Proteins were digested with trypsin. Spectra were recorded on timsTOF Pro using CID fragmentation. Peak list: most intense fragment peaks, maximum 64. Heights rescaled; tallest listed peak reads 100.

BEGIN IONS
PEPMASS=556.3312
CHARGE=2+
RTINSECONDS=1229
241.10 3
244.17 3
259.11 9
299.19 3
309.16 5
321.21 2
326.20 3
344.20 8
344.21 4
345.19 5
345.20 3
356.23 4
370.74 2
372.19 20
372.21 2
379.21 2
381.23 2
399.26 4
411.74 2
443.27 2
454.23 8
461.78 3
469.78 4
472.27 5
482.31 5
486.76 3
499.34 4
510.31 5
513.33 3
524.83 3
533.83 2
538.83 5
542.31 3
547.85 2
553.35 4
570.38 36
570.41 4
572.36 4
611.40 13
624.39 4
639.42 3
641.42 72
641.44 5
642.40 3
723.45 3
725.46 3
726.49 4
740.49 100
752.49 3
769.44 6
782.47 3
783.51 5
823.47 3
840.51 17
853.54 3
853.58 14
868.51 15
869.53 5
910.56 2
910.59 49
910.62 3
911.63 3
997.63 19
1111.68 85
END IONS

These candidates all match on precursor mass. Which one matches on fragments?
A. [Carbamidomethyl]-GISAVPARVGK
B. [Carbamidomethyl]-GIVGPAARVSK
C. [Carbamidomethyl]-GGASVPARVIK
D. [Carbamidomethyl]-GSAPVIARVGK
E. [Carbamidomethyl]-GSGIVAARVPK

Candidate E. Looking at matched b and y ions, we get 2 for A, 1 for B, 1 for C, 2 for D and 12 for E.

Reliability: 85%
Assignments: 244.17 (y2); 499.34 (y4); 570.38 (y5); 641.42 (y6); 321.21 (y6 2+); 740.49 (y7); 370.74 (y7 2+); 853.58 (y8); 910.59 (y9); 997.63 (y10); 259.11 (b3); 372.19 (b4); 542.31 (b6); 769.44 (b8); 868.51 (b9); 482.31 (y4-NH3); 553.35 (y5-NH3); 624.39 (y6-NH3); 723.45 (y7-NH3); 241.10 (b3-H2O); 344.20 (a4); 840.51 (a9); 1111.68 (precursor)